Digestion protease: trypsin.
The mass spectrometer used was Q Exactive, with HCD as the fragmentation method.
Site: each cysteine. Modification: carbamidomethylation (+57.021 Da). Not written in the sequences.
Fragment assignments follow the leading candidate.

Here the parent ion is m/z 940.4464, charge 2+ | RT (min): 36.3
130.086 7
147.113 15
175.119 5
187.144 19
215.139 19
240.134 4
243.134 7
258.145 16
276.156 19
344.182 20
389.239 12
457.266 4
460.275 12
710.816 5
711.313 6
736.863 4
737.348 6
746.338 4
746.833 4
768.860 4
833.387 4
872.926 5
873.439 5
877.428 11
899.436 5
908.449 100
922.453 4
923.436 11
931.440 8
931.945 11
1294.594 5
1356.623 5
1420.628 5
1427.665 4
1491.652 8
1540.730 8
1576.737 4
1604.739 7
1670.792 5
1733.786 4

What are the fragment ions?
147.113	y1 +K
276.156	y2 +E
389.239	y3 +L
460.275	y4 +A
1294.594	y11
768.860	y13 2+ +IE
833.387	y14 2+ +E
215.139	b2 +TL
344.182	b3 +E
457.266	b4 +I
1420.628	b12
710.816	b12 2+
1491.652	b13 +A
746.338	b13 2+
1604.739	b14 +L
1733.786	b15 +E
130.086	y1-NH3
258.145	y2-H2O
736.863	y13-CH4SO 2+
1356.623	b12-CH4SO
1427.665	b13-CH4SO
187.144	a2
1576.737	a14
908.449	p-CH4SO 2+
931.440	p-H2O 2+
931.945	p-NH3 2+
243.134	int LE
711.313	b12 2+ isotope
746.833	b13 2+ isotope

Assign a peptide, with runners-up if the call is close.
TLEIEACRGM[+15.9949]NEALEK [secure]